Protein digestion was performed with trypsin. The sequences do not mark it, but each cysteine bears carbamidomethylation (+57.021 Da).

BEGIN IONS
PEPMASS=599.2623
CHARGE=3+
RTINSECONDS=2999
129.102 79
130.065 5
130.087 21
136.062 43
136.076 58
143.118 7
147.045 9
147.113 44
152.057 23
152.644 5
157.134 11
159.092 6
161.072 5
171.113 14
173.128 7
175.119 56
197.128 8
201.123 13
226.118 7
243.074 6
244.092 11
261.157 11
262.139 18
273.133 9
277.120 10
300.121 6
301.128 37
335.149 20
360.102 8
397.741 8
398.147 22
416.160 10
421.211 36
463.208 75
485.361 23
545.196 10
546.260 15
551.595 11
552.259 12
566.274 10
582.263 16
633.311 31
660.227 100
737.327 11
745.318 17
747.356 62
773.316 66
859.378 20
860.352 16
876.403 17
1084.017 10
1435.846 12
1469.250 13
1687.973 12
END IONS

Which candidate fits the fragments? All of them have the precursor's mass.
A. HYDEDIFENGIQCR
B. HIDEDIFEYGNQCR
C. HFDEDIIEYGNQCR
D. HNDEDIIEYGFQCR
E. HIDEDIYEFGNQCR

A = HYDEDIFENGIQCR. Number of matched b and y ions: 11 for A, 4 for B, 3 for C, 3 for D and 4 for E.

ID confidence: 99%
Marked peaks: 136.076 immonium Y | 143.118 int(GI-CO) | 171.113 int(GI) | 175.119 y1 | 244.092 int(EN) | 261.157 int(IF) | 273.133 a2 | 277.120 int(FE) | 301.128 b2 | 335.149 y2 | 360.102 int(DED) | 398.147 b3-H2O | 416.160 b3 | 463.208 y3 | 545.196 b4 | 633.311 y5 | 660.227 b5 | 745.318 a6 | 747.356 y6 | 773.316 b6 | 859.378 y7-NH3 | 876.403 y7